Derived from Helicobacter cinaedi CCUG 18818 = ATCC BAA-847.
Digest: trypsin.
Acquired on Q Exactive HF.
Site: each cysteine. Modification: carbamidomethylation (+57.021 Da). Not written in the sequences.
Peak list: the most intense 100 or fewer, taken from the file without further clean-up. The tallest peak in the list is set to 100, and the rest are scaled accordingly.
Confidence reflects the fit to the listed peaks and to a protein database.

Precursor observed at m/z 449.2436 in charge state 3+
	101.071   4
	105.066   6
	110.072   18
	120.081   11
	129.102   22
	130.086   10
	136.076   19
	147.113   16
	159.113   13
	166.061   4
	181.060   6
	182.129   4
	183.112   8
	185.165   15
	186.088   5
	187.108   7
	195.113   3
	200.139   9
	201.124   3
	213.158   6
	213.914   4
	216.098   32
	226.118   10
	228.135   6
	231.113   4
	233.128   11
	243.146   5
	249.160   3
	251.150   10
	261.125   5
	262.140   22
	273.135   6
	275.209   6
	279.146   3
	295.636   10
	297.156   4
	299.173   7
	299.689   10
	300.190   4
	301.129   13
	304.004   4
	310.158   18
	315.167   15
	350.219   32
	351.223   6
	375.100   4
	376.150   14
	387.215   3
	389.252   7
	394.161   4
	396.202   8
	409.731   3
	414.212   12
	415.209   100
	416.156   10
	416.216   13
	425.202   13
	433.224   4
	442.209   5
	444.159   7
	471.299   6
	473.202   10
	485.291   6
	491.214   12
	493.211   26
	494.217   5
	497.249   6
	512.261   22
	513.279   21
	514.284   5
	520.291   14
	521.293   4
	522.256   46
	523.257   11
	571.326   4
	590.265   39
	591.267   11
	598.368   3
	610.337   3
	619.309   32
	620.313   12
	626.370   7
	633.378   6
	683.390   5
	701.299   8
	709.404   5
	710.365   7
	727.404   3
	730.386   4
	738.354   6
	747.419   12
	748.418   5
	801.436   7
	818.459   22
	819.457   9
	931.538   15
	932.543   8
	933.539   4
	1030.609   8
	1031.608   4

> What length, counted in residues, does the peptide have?
11 residues long.

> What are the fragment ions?
147.11 [y1], 262.14 [y2], 425.20 [y3], 522.26 [y4], 619.31 [y5], 310.16 [y5(2+)], 213.16 [b2], 350.22 [b3], 513.28 [b4], 626.37 [b5], 129.10 [y1-18], 130.09 [y1-17], 709.40 [b6-18], 185.17 [a2], 598.37 [a5], 376.15 [int(PYD)], 414.21 [int(IHY)], 473.20 [int(PPYD)], 110.07 [immonium H], 136.08 [immonium Y], 351.22 [b3 M+1], 514.28 [b4 M+1], 523.26 [y4 M+1], 620.31 [y5 M+1]

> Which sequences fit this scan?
{"VIHYLTPPYDK": "firm"}

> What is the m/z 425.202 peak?
It is y3 at m/z 425.202: the last 3 residues (YDK), charge 1+.

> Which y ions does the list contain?
y1, y2, y3, y4 and y5.

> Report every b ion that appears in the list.
b2, b3, b4 and b5.

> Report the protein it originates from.
Calcineurin-like phosphoesterase domain-containing protein (HCBAA847_1335, A0AAI8MJD0), residues 303 to 313; it is shared, with other genes numbering 1.